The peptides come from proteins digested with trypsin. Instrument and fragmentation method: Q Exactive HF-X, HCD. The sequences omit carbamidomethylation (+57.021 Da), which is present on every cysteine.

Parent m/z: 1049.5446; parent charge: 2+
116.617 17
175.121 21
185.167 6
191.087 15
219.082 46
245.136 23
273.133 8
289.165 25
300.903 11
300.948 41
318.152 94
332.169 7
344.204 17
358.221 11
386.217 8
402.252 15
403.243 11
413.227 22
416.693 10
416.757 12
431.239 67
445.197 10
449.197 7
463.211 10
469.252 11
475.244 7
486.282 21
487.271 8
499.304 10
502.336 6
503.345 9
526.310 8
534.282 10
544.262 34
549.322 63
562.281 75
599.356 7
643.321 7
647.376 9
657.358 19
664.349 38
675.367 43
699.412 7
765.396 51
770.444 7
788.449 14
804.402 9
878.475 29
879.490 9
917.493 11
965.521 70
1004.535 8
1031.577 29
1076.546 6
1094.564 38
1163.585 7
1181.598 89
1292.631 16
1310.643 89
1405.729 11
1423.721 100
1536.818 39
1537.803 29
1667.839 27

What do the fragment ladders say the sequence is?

Precursor m/z = 1049.5446, charge = 2+, neutral mass = 2097.075 Da.

Starting from water plus a proton (19.018), the y series reads from the C-terminus:
y1 175.121: +156.103 = R
y2 289.165: +114.044 = N
y3 402.252: +113.087 = L/I
y4 549.322: +147.070 = F
y5 664.349: +115.027 = D
y6 765.396: +101.047 = T
y7 878.475: +113.079 = L/I
y8 965.521: +87.046 = S
y9 1094.564: +129.043 = E
y10 1181.598: +87.034 = S
y11 1310.643: +129.045 = E
y12 1423.721: +113.078 = L/I
y13 1536.818: +113.097 = L/I
y14 1667.839: +131.021 = M
Subtract the last y ion from the whole peptide (MH+): 430.24 = a gap (residues unknown)

b-ion ladder, read starting at the N-terminus, from a single proton (1.007):
b2 219.082: +218.075 = a gap consistent with A + M(+15.99), or M + S
b3 318.152: +99.070 = V
b4 431.239: +113.087 = L/I
b5 562.281: +131.042 = M
b6 675.367: +113.086 = L/I
b7 788.449: +113.082 = L/I
b8 917.493: +129.044 = E
b9 1004.535: +87.042 = S

What the steps support is [218.075 Da]VLMLLESESLTDFLNR; they leave the rest open. L stands for leucine or isoleucine, which have the same mass.

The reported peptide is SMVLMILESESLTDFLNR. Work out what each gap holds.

218.075: SM, 218.073 by calculation
The peptide's calculated mass is 2097.049 Da.

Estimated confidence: high
Labelled peaks: y1 = 175.121 | a2 = 191.087 | b2 = 219.082 | LM internal = 245.136 | y2 = 289.165 | b3 = 318.152 | MVL internal = 344.204 | LMI internal = 358.221 | y3 = 402.252 | a4 = 403.243 | b4-H2O = 413.227 | b4 = 431.239 | MVLM internal = 475.244 | a5 = 534.282 | b5-H2O = 544.262 | y4 = 549.322 | b5 = 562.281 | b6-H2O = 657.358 | y5 = 664.349 | b6 = 675.367 | y6 = 765.396 | b7-H2O = 770.444 | b7 = 788.449 | y7 = 878.475 | b8 = 917.493 | y8 = 965.521 | b9 = 1004.535 | y9-H2O = 1076.546 | y9 = 1094.564 | y10-H2O = 1163.585 | y10 = 1181.598 | y11-H2O = 1292.631 | y11 = 1310.643 | y12-H2O = 1405.729 | y12 = 1423.721 | y13 = 1536.818 | y14 = 1667.839